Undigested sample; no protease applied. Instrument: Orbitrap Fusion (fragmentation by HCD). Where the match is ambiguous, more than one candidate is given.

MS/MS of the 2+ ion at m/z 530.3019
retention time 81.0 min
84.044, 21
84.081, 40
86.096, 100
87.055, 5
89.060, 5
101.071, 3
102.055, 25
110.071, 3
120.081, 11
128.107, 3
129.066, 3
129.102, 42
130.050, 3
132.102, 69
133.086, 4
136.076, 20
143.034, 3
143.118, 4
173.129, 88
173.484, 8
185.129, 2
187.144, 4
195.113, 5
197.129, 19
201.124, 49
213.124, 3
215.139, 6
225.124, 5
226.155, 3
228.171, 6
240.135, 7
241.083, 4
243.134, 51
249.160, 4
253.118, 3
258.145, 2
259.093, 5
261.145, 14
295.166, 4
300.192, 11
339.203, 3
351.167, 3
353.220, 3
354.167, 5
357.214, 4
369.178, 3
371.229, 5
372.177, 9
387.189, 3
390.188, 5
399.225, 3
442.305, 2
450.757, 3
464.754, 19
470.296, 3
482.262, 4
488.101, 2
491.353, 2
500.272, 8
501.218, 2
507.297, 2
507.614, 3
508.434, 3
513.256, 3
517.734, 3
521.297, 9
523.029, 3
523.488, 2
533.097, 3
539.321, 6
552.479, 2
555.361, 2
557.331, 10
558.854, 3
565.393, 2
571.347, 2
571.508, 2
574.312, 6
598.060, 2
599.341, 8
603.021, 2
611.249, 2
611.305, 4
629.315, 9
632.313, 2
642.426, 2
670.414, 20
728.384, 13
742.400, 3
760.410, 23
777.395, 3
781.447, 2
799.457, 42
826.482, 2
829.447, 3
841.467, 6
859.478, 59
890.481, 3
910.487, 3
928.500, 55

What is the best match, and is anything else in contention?
SLVKELEEL
Est. probability: 99%

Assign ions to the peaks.
84.04 -> imm. E-H2O, 84.08 -> imm. K-NH3, 86.10 -> imm. L/I, 102.06 -> imm. E, 132.10 -> y1, 173.13 -> a2, 201.12 -> b2, 228.17 -> int VK, 240.14 -> int KE-H2O, 241.08 -> int EE-H2O, 243.13 -> y2-H2O, 258.15 -> int KE, 259.09 -> int EE, 261.15 -> y2, 300.19 -> b3, 339.20 -> int VKE-H2O, 353.22 -> int KEL-H2O, 357.21 -> int VKE, 371.23 -> int KEL, 372.18 -> y3-H2O, 390.19 -> y3, 464.75 -> b8²⁺, 470.30 -> int LVKE, 500.27 -> int KELE, 501.22 -> int ELEE, 521.30 -> parent-H2O²⁺, 539.32 -> b5-H2O, 557.33 -> b5, 632.31 -> y5, 670.41 -> b6, 742.40 -> y6-H2O, 760.41 -> y6, 781.45 -> b7-H2O, 799.46 -> b7, 841.47 -> y7-H2O, 859.48 -> y7, 910.49 -> b8-H2O, 928.50 -> b8

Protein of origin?
Selenoprotein N (SELENON, Q9NZV5), residues 491 to 499.

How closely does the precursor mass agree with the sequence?
The theoretical m/z is 530.3002, which gives an error of +3.1 ppm.

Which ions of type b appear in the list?
b2, b3, b5, b6, b7 and b8.

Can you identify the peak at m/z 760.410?
The signal at m/z 760.410 is annotated y6: the last 6 residues (KELEEL), charge 1+.